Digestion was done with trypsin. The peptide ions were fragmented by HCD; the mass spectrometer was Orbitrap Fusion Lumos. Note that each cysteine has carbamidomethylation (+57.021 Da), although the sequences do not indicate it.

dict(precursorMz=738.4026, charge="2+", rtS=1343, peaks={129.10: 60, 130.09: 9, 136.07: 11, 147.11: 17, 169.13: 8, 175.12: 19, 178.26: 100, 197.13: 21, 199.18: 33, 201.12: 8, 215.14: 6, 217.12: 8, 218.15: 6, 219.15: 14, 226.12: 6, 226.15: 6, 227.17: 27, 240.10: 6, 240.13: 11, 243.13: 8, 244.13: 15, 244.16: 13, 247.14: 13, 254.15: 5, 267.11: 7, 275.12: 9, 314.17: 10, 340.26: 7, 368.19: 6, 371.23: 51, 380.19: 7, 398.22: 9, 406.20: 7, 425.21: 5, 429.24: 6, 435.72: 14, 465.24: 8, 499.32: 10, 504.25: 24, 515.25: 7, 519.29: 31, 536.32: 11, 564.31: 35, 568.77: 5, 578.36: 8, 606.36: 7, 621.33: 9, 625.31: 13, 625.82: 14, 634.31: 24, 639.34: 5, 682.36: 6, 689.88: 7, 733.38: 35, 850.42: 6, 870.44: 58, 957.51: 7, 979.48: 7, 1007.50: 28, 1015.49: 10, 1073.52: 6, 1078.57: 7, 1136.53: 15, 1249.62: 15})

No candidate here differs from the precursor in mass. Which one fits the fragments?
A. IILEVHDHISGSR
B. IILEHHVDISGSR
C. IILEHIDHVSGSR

Answer: B

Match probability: 99%
Marked peaks: 870.44 -> y8+ | 733.38 -> y7+ | 199.18 -> a2+ | 519.29 -> y5+ | 1007.50 -> y9+ | 227.17 -> b2+ | 634.31 -> y6+ | 504.25 -> y9++ | 175.12 -> y1+ | 1249.62 -> y11+ | 1136.53 -> y10+ | 625.82 -> y11++ isotope | 435.72 -> y8++ | 625.31 -> y11++ | 578.36 -> a5+ | 465.24 -> int(HVDI) | 340.26 -> b3+ | 406.20 -> y4+ | 606.36 -> b5+ | 957.51 -> b8+ | 380.19 -> int(LEH) | 568.77 -> y10++